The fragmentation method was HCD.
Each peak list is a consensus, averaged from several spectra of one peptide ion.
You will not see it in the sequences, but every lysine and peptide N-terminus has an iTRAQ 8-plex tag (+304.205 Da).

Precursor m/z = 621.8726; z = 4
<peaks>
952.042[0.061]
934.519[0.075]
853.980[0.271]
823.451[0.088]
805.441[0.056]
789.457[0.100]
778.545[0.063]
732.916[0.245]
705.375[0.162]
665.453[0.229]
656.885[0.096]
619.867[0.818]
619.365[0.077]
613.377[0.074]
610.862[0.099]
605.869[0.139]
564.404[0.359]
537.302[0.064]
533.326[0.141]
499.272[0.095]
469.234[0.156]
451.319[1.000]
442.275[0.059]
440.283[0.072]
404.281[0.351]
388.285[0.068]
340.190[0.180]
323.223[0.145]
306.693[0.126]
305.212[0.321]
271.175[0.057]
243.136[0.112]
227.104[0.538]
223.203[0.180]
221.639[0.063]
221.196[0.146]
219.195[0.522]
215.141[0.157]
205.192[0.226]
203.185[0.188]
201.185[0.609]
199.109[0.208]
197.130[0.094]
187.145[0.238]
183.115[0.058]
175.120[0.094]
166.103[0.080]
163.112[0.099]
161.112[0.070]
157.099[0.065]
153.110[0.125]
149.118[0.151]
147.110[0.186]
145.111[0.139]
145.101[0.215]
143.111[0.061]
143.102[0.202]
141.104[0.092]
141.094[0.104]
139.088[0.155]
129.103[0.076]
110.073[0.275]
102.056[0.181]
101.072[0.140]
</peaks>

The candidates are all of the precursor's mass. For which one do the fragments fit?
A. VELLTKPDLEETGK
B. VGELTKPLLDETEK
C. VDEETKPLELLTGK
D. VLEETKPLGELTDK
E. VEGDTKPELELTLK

VEGDTKPELELTLK, choice E. Totals of matched b and y ions: 3 for A, 2 for B, 2 for C, 2 for D and 10 for E.

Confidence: 99%
Fragment ions: 451.319 y1; 619.867 b6++; 564.404 y2; 404.281 b1; 305.212 whole tag; 853.980 b10++; 732.916 b8++; 665.453 y3; 102.056 imm E; 340.190 int. PEL; 705.375 b4; 469.234 int. PELE; 533.326 b2; 789.457 b9++; 610.862 b6-H2O++; 952.042 b12-H2O++